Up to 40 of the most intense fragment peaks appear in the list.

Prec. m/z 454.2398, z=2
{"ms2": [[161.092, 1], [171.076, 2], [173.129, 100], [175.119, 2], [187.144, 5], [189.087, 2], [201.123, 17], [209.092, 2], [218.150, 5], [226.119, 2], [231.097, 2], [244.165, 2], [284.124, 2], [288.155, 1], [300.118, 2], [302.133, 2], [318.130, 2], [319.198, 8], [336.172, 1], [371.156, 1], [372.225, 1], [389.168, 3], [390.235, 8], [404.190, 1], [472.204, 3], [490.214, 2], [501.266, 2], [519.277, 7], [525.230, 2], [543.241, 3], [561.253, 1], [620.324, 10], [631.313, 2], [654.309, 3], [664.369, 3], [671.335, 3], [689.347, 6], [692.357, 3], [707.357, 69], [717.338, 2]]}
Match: SLSDSAISK (confidence 95%)
Modifications: none; Formula: C37H66N10O16; Precursor mass error: -0.9 ppm; Intensity explained: 72%; Backbone bonds with an ion: 4 of 8; From protein: Uncharacterized protein LOC104235679 (LOC104235679, A0A1U7XAA7); Position in protein: 58-66; Order not shown by the fragments: S1-L2, D4-S5, I7-K9
Fragment ions: [(173.129, "a_2"), (201.123, "b_2"), (288.155, "b_3"), (472.204, "b_5-H2O"), (490.214, "b_5"), (543.241, "b_6-H2O"), (561.253, "b_6"), (620.324, "y_6"), (689.347, "y_7-H2O"), (707.357, "y_7")]

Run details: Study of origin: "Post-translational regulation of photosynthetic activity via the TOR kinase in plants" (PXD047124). The analysed material came from Nicotiana benthamiana. Experimental condition: material: leaf. Cleaved with trypsin. The measurements used Q Exactive as the mass spectrometer and HCD for fragmentation.